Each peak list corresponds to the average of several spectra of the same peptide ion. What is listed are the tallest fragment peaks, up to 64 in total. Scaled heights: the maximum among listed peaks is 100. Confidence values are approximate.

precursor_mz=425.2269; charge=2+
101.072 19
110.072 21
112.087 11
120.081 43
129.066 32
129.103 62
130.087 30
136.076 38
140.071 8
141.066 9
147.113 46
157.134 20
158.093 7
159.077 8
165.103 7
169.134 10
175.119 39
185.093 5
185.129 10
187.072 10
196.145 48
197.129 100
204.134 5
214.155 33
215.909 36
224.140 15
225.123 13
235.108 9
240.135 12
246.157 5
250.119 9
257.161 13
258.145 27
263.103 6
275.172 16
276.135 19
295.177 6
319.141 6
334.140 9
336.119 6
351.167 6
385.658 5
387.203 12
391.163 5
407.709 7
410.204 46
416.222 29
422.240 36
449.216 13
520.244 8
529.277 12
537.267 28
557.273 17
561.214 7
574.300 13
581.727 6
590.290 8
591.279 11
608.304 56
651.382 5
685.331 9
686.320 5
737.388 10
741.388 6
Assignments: y1 +K = 147.113, y2 +Q = 275.172, y3 +F = 422.240, y4 +D = 537.267, y5 +A = 608.304, y1-H2O = 129.103, y1-NH3 = 130.087, y2-H2O = 257.161, y2-NH3 = 258.145, y4-NH3 = 520.244, y5-H2O = 590.290, y5-NH3 = 591.279, b2-H2O = 224.140, b2-NH3 = 225.123, b3-H2O = 295.177, b4-H2O = 410.204, b5-H2O = 557.273, b6-H2O = 685.331, b6-NH3 = 686.320, a1 = 101.072, a2 = 214.155, precursor-H2O^2 = 416.222, internal IA-CO = 157.134, internal AD-CO = 159.077, internal IA = 185.129, internal AD = 187.072, internal DF-CO = 235.108, internal DF = 263.103, internal FQ = 276.135, internal ADF = 334.140, internal DFQ = 391.163, Imm-F = 120.081
Peptide: QIADFQK (confidence 0.99)
Mods: none
Molecular formula: C38H60N10O12
Calculated monoisotopic mass: 848.4392 Da
Share of listed intensity explained: 56%
Cleavages seen: 5 of 6
Organism: Escherichia coli

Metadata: Species: Escherichia coli. Fragmentation: HCD.